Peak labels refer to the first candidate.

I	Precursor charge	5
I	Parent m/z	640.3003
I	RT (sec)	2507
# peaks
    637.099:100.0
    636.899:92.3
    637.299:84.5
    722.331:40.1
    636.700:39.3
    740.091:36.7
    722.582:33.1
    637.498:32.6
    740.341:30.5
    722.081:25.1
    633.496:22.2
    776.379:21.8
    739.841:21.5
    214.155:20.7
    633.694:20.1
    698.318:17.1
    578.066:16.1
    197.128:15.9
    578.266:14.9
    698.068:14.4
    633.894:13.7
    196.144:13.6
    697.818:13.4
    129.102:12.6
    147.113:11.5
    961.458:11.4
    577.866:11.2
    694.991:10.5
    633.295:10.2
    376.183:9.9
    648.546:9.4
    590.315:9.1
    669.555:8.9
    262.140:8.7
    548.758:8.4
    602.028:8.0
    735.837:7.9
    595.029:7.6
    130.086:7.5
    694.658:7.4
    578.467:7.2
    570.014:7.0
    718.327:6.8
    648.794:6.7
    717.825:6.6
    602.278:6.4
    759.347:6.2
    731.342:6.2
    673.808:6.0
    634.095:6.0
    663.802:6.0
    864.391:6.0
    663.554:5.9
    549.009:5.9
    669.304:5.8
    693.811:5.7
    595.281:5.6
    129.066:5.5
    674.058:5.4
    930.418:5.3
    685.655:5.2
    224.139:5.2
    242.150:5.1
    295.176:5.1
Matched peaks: 147.113 (y1 +K); 262.140 (y2 +D); 376.183 (y3 +N); 590.315 (y5 +TI); 776.379 (y7 +GE); 961.458 (y9 +GQ); 930.418 (y16(2+)); 577.866 (y24(5+)); 242.150 (b2 +QI); 129.102 (y1-H2O); 130.086 (y1-NH3); 759.347 (y7-NH3); 224.139 (b2-H2O); 295.176 (b3-H2O); 214.155 (a2); 636.700 (precursor-H2O(5+)); 636.899 (precursor-NH3(5+)); 578.066 (y24(5+) isotope); 578.266 (y24(5+) 2nd isotope); 578.467 (y24(5+) 3rd isotope); 637.099 (precursor-NH3(5+) isotope); 637.299 (precursor-NH3(5+) 2nd isotope); 637.498 (precursor-NH3(5+) 3rd isotope)
Proposed sequence: QIAPHMTRQFQSRC[Carbamidomethyl]PTC[Carbamidomethyl]HGQGETINDK
Estimated confidence: 90%
Mods: carbamidomethylation on C14 and carbamidomethylation on C17
Mass error: -1.9 ppm
Share of listed intensity explained: 52%
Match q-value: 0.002
Protein match: DnaJ homolog subfamily A member 2-like (LOC113501015, A0A7E5WAV9)
Neutral mass: 3196.465 Da
Order taken from the database: Q1-I2, P4-Q11, S12-H18, G19-Q20, G21-E22, T23-I24

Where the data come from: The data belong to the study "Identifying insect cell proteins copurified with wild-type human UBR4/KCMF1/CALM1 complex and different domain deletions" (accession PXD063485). Organism of origin: Trichoplusia ni. Sample conditions: strain: High Five cells; material: purified recombinant human UBR4/KCMF1/CALM1 complex with copurified insect proteins; extract: HisTrap affinity and size-exclusion purification. The protein sample was treated with Asp-N for digestion. The fragmentation method was HCD, and the measurements were made on Orbitrap Exploris 480.